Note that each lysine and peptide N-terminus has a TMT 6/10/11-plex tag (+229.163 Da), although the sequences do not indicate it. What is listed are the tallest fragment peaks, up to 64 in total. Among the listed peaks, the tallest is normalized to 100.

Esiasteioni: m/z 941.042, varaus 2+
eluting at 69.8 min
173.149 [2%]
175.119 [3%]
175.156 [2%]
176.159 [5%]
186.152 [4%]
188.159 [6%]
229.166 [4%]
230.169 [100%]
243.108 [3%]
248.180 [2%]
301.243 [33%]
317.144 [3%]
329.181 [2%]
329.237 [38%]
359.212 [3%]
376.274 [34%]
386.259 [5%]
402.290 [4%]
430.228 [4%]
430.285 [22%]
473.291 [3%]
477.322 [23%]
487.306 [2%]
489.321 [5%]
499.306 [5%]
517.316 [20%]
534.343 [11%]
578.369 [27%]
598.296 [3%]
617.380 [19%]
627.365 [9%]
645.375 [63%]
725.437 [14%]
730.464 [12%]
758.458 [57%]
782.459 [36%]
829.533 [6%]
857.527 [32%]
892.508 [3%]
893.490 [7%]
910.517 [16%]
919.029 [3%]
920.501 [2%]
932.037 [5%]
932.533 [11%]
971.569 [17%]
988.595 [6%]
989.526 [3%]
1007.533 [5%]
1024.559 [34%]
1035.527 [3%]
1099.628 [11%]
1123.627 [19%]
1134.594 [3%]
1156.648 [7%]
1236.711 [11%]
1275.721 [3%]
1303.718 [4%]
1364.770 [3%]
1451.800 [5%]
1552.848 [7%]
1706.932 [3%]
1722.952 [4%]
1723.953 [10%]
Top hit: VTSQLVNQGFTTK
Confidence: firm, 99%
Modifications: only the fixed ones
Formula: C78[13C]8H143N19[15N]2O25
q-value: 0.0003
From protein: GH21176p (Hyccin, Q7K1C5)
Protein positions: 203-215
Assignments: 376.274 y1, 477.322 y2, 578.369 y3, 725.437 y4, 782.459 y5, 910.517 y6, 1024.559 y7, 1123.627 y8, 1236.711 y9, 1364.770 y10, 1451.800 y11, 1552.848 y12, 329.237 b1, 430.285 b2, 517.316 b3, 645.375 b4, 758.458 b5, 857.527 b6, 971.569 b7, 1099.628 b8, 1156.648 b9, 1303.718 b10, 892.508 y6-H2O, 893.490 y6-NH3, 1007.533 y7-NH3, 499.306 b3-H2O, 627.365 b4-H2O, 301.243 a1, 402.290 a2, 489.321 a3, 617.380 a4, 730.464 a5, 829.533 a6, 1275.721 a10, 932.037 prec-H2O(2+), 932.533 prec-NH3(2+), 243.108 int(NQ), 317.144 int(TSQ), 329.181 int(SQL), 430.228 int(TSQL), 230.169 whole tag

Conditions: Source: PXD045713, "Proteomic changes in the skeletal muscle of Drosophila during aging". The sample material stems from Drosophila melanogaster. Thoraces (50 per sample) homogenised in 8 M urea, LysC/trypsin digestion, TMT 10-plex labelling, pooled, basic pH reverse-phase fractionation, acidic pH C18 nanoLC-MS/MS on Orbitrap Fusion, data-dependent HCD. Sample details: run type: fraction series; strain: w1118; material: thorax (skeletal muscle), male; mixed conditions: age 1 week and 8 weeks; fraction: 4. Proteins were proteolysed with trypsin. Run on Orbitrap Fusion, fragmented with HCD.